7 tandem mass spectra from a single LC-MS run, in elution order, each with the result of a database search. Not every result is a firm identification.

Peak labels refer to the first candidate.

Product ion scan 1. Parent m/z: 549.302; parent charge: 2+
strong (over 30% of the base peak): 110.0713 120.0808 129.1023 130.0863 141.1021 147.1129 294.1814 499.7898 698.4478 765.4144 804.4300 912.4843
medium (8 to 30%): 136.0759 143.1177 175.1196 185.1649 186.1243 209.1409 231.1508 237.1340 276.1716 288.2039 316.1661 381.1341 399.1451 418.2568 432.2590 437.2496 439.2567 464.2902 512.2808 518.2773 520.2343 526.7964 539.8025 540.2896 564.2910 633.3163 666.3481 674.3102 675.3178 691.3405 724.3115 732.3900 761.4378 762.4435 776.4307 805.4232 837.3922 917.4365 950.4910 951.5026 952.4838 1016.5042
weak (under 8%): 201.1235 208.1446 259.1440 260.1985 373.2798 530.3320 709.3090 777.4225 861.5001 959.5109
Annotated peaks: 147.1129 is y1 | 294.1814 is y2 | 464.2902 is y4 | 666.3481 is y6 | 765.4144 is y7 | 912.4843 is y8 | 186.1243 is b1 | 432.2590 is b3 | 691.3405 is b6 | 804.4300 is b7 | 951.5026 is b8 | 129.1023 is y1-H2O | 130.0863 is y1-NH3 | 276.1716 is y2-H2O | 316.1661 is b2-NH3 | 674.3102 is b6-NH3 | 776.4307 is a7 | 120.0808 is immonium F
Ranked matches:
1. [Carbamidomethyl]-KFVSDGIFK (confidence 0.65)
2. K[Carbamidomethyl]FVSDGIFK (confidence 0.25)

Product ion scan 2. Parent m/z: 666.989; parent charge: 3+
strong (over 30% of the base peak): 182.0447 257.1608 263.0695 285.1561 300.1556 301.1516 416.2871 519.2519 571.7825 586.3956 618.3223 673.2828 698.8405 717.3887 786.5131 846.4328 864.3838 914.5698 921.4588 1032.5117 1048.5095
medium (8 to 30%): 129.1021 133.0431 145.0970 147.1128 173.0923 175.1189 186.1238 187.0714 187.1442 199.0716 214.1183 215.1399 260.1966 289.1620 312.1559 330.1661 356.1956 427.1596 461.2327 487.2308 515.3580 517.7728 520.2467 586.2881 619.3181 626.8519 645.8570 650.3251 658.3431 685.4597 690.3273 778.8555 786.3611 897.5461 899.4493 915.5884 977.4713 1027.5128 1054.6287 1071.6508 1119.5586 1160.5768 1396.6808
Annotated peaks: 175.1189 is y1 | 289.1620 is y2 | 673.2828 is y5 | 786.3611 is y6 | 899.4493 is y7 | 1027.5128 is y8 | 1396.6808 is y12 | 698.8405 is y12(2+) | 778.8555 is y13(2+) | 215.1399 is b2 | 330.1661 is b3 | 690.3273 is y12-NH3(2+) | 312.1559 is b3-H2O | 187.1442 is a2 | 133.0431 is immonium C(cam)
Ranked matches:
1. LTDLC[Carbamidomethyl]PSNAQLISC[Carbamidomethyl]HNR (confidence 0.99)
Modified residues: carbamidomethylation on C5 and carbamidomethylation on C14; Bond coverage: 10 of 16; Termini: one end was not made by the enzyme

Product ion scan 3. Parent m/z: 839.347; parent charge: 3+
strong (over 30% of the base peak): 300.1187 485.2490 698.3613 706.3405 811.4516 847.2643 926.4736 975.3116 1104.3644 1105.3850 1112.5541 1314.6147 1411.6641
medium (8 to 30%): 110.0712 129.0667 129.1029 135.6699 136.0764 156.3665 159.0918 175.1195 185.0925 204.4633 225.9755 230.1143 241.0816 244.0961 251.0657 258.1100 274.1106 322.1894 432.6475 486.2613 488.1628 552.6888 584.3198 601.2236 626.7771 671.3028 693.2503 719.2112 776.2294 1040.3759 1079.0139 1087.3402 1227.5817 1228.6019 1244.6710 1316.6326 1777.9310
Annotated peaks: 175.1195 is y1 | 322.1894 is y2 | 485.2490 is y3 | 584.3198 is y4 | 698.3613 is y5 | 811.4516 is y6 | 926.4736 is y7 | 1112.5541 is y8 | 1227.5817 is y9 | 1314.6147 is y10 | 1411.6641 is y11 | 706.3405 is y11(2+) | 719.2112 is b5 | 776.2294 is b6 | 847.2643 is b7 | 975.3116 is b8 | 488.1628 is b8(2+) | 1104.3644 is b9 | 552.6888 is b9(2+) | 601.2236 is b10(2+) | 1040.3759 is b9-CH4SO | 1087.3402 is b9-NH3 | 693.2503 is b12-H2O(2+) | 129.0667 is int(GA) | 185.0925 is int(PS) | 230.1143 is int(QE-CO) | 258.1100 is int(QE) | 300.1187 is int(PSD) | 110.0712 is immonium H | 136.0764 is immonium Y | 159.0918 is immonium W
Ranked matches:
1. M[Oxidation]NHC[Carbamidomethyl]C[Carbamidomethyl]GAQEPSDWDLNVYFR isolated at M+1 (confidence 0.98)
Modified residues: oxidation on M1, carbamidomethylation on C4 and carbamidomethylation on C5; Bond coverage: 15 of 19

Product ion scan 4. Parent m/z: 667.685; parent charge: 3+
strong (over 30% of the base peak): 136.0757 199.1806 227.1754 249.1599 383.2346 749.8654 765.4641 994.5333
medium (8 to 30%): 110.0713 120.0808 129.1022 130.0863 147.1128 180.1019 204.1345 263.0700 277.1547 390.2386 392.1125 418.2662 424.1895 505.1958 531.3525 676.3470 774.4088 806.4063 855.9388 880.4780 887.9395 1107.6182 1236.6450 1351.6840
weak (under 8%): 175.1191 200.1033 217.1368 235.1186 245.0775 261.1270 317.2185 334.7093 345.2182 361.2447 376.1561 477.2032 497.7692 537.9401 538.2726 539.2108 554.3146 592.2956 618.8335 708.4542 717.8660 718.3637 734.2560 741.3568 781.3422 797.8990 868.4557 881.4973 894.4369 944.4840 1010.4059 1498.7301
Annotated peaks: none
Ranked matches: unassigned

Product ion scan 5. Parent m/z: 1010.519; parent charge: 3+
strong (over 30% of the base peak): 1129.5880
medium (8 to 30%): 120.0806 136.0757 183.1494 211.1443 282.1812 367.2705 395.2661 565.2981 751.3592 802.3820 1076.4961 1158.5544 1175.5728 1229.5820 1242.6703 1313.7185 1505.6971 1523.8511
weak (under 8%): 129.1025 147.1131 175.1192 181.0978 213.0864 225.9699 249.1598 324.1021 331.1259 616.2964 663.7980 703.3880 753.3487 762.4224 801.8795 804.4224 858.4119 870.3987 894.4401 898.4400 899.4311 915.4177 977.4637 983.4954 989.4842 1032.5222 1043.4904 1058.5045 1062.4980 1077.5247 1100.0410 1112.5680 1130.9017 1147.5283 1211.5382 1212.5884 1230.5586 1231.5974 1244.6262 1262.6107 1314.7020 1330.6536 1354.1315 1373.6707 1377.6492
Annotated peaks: 147.1131 is y1 | 703.3880 is y5 | 804.4224 is y6 | 1032.5222 is y8 | 1129.5880 is y9 | 565.2981 is y9(2+) | 1242.6703 is y10 | 1313.7185 is y11 | 1523.8511 is y13 | 762.4224 is y13(2+) | 1076.4961 is b9 | 1175.5728 is b10 | 1262.6107 is b11 | 1505.6971 is b14 | 753.3487 is b14(2+) | 801.8795 is b15(2+) | 858.4119 is b16(2+) | 129.1025 is y1-H2O | 1112.5680 is y9-NH3 | 1058.5045 is b9-H2O | 249.1598 is a2 | 183.1494 is int(PL-CO) | 211.1443 is int(PL) | 213.0864 is int(PD) | 282.1812 is int(PLA) | 331.1259 is int(SGGE) | 395.2661 is int(PLAI) | 136.0757 is immonium Y | 802.3820 is b15(2+)+i
Ranked matches:
1. LYPDHTYSVVSGGEPLAIPDLTWEQLK isolated at M+1 (confidence 0.90)
Modified residues: none; Bond coverage: 12 of 26

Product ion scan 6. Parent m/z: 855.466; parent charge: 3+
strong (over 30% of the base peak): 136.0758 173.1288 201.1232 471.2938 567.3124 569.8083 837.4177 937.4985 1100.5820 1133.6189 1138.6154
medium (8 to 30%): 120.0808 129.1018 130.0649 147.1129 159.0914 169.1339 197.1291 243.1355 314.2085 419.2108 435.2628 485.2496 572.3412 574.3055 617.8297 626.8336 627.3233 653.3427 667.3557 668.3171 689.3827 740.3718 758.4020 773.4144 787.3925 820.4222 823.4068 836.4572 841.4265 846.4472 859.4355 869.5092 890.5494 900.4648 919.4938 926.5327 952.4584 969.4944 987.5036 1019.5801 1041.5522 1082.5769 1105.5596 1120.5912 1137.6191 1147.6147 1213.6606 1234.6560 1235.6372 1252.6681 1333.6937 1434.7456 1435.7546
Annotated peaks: 147.1129 is y1 | 471.2938 is y4 | 572.3412 is y5 | 869.5092 is y8 | 435.2628 is y8(2+) | 926.5327 is y9 | 1041.5522 is y10 | 1138.6154 is y11 | 569.8083 is y11(2+) | 1252.6681 is y12 | 626.8336 is y12(2+) | 201.1232 is b2 | 314.2085 is b3 | 758.4020 is b7 | 859.4355 is b8 | 987.5036 is b9 | 1100.5820 is b10 | 1213.6606 is b11 | 129.1018 is y1-H2O | 1120.5912 is y11-H2O | 1234.6560 is y12-H2O | 1235.6372 is y12-NH3 | 617.8297 is y12-H2O(2+) | 1333.6937 is y13-H2O | 667.3557 is y13-H2O(2+) | 740.3718 is b7-H2O | 841.4265 is b8-H2O | 969.4944 is b9-H2O | 1082.5769 is b10-H2O | 173.1288 is a2 | 243.1355 is int(LE)
Ranked matches:
1. SLLESDLTQLLVNPN[Deamidated]GPTVTPLNK (confidence 0.99)
Modified residues: deamidation on N15; Bond coverage: 15 of 23

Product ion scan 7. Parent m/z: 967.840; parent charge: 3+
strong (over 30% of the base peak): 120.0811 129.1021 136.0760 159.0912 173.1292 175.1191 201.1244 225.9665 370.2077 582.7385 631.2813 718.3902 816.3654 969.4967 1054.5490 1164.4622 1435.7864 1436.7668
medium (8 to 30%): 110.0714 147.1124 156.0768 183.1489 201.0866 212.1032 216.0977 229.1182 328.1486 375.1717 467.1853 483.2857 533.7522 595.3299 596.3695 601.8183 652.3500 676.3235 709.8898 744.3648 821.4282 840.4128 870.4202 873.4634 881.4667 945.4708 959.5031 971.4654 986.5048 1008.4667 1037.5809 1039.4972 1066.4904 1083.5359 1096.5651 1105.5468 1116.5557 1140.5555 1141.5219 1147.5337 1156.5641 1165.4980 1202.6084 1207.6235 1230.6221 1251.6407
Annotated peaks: 156.0768 is y1 | 370.2077 is y3 | 483.2857 is y4 | 596.3695 is y5 | 1037.5809 is y9 | 1435.7864 is y13 | 718.3902 is y13(2+) | 873.4634 is y16(2+) | 201.0866 is b2 | 631.2813 is b6 | 744.3648 is b7 | 1156.5641 is b11 | 709.8898 is y13-NH3(2+) | 328.1486 is int(PTE) | 110.0714 is immonium H
Ranked matches:
1. AEEMGLIQGLNPNVPTEAAEQLLLLTH (confidence 0.90)
Modified residues: none; Bond coverage: 10 of 26; Termini: one end was not made by the enzyme

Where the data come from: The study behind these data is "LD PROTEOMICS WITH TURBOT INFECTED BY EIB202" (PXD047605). The material is from Scophthalmus maximus. Recorded for this sample: material: liver lipid droplets; time: 48 hours post-injection; treatment: PBS injection (control). The digestion used trypsin. The fragmentation method was HCD, and the measurements were made on Q Exactive HF.